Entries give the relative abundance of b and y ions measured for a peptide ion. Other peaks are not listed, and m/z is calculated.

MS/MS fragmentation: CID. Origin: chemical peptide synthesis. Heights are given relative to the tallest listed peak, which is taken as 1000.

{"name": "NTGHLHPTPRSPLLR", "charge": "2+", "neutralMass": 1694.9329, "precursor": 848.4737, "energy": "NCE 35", "x": [273.119,288.203,401.287,410.178,470.290,478.241,498.340,523.262,556.291,585.372,587.346,648.334,660.321,704.876,712.418,741.473,757.374,761.418,791.452,955.474,1036.626,1111.576,1173.685,1198.608,1286.769,1295.660,1408.744,1480.849,1521.828], "ab": [6,9,281,156,84,94,122,316,31,333,197,65,625,326,174,1000,344,298,114,16,258,87,107,87,9,32,20,27,497], "assignment": ["b3","y2","y3","b4","y8(2+)","b9(2+)","y4","b5","b10(2+)","y5","y10(2+)","b12(2+)","b6","b13(2+)","y12(2+)","y6","b7","b14(2+)","y14(2+)","b9","y9","b10","y10","b11","y11","b12","b13","y13","b14"]}

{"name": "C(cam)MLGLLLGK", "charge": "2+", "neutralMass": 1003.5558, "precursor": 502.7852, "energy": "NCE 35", "x": [147.113,204.134,272.197,292.078,300.708,317.218,357.250,405.162,422.770,430.302,462.184,543.386,575.268,600.408,688.352,713.492,801.436,844.532,858.458], "ab": [3,125,2,361,1,112,24,368,3,188,34,62,62,725,78,1000,142,30,21], "assignment": ["y1","y2","y5(2+)","b2","y6(2+)","y3","y7(2+)","b3","y8(2+)","y4","b4","y5","b5","y6","b6","y7","b7","y8","b8"]}

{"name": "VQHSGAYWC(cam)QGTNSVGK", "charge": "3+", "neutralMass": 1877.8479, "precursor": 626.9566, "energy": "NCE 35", "x": [183.100,204.134,226.616,228.134,252.642,255.127,290.646,303.166,303.203,365.193,372.177,390.235,395.706,452.225,465.217,475.722,504.278,509.247,580.284,605.325,609.261,637.772,650.293,662.347,685.812,688.296,714.322,743.347,745.318,757.838,788.833,790.405,826.368,838.368,866.878,890.397,929.426,950.436,1089.457,1136.515,1217.516,1274.537,1370.616,1375.585,1489.628], "ab": [2,125,7,27,1,2,5,51,51,33,23,90,101,109,279,432,115,17,129,184,521,85,120,1000,15,101,26,415,150,40,81,652,92,507,130,30,313,305,95,25,7,1,1,1,1], "assignment": ["b3(2+)","y2","b4(2+)","b2","y5(2+)","b5(2+)","b6(2+)","y6(2+)","y3","b3","b7(2+)","y4","y8(2+)","b4","b8(2+)","y9(2+)","y5","b5","b6","y6","b10(2+)","b11(2+)","y11(2+)","y7","y12(2+)","b12(2+)","y13(2+)","b7","b13(2+)","y14(2+)","b14(2+)","y8","y15(2+)","b15(2+)","b16(2+)","y16(2+)","b8","y9","b9","y10","b10","b11","y12","b12","b13"]}

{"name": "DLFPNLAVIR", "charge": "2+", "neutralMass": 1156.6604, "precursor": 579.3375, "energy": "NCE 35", "x": [175.119,229.118,286.200,288.203,343.221,376.187,387.271,391.748,458.309,465.282,473.239,571.393,587.282,685.436,700.366,771.404,782.488,870.472,929.557,983.556], "ab": [6,153,1,28,1,281,42,192,49,666,7,23,1,20,34,27,1000,25,162,21], "assignment": ["y1","b2","y5(2+)","y2","y6(2+)","b3","y3","y7(2+)","y4","y8(2+)","b4","y5","b5","y6","b6","b7","y7","b8","y8","b9"]}